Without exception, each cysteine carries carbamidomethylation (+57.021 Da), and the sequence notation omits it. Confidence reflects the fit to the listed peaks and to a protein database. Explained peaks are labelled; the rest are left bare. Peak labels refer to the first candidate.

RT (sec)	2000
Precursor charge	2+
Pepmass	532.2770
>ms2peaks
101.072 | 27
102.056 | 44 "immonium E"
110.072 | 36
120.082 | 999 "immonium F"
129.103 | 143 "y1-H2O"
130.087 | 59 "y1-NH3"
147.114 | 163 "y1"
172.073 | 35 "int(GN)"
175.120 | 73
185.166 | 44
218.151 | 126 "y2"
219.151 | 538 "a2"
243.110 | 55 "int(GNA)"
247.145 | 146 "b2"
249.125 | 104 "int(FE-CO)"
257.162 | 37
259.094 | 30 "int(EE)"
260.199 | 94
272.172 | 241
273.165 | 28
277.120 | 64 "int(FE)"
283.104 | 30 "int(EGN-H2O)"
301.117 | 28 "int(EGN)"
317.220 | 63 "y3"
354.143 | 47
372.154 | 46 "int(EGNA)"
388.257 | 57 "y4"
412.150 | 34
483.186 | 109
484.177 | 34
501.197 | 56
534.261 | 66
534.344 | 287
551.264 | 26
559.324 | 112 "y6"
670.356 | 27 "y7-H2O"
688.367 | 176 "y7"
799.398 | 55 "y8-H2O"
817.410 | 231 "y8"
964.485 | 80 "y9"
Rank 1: VFEEGNAVAK, almost certain
Mods: none
Molecular formula: C47H74N12O16
Theoretical neutral mass: 1062.5346 Da
Precursor error: +4.6 ppm
Bonds covered: 8 of 9
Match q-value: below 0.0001
Organism: Candida albicans
Precursor neutral mass: 1062.539 Da

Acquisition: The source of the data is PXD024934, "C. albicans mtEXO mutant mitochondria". organism=Candida albicans. The study examines how loss of the main mitochondrial RNA-degrading complex (mtEXO) changes the mitochondrial proteome of Candida albicans. Proteins from mitochondria isolated from mutant and control strains were compared by LC-MS/MS. For digestion, trypsin was used. How were the spectra acquired? On LTQ Orbitrap Elite, using HCD.